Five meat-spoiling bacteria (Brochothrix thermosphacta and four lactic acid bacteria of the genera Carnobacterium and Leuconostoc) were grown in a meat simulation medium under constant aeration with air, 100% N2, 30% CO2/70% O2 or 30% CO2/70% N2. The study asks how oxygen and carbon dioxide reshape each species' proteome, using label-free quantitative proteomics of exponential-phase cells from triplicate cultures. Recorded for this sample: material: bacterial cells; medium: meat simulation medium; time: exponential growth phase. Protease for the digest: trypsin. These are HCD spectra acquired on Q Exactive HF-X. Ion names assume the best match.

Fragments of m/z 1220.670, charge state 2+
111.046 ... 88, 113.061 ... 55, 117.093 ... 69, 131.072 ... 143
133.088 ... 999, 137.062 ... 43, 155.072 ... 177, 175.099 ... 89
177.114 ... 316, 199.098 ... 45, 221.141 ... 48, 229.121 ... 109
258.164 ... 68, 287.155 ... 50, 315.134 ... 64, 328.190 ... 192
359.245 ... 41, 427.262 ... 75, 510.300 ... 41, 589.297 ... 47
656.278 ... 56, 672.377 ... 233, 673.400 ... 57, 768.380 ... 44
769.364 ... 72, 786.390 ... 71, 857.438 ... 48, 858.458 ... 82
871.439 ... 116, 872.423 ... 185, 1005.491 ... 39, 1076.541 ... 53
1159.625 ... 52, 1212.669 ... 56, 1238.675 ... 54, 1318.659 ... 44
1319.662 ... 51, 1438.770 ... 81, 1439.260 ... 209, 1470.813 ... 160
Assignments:
ion	m/z
y6	672.377
y7	858.458
y10	1159.625
y13	1470.813
b2	229.121
b3	328.190
b4	427.262
b8	857.438
Proposed peptides:
* DLVVSLDDLPTISTLWPQKGDK - 0.90
PTMs: none | Theoretical neutral mass: 2439.2897 Da | Matched intensity: 21% | Bond coverage: 8 of 21 | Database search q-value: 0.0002 | Observed mass: 2439.325 Da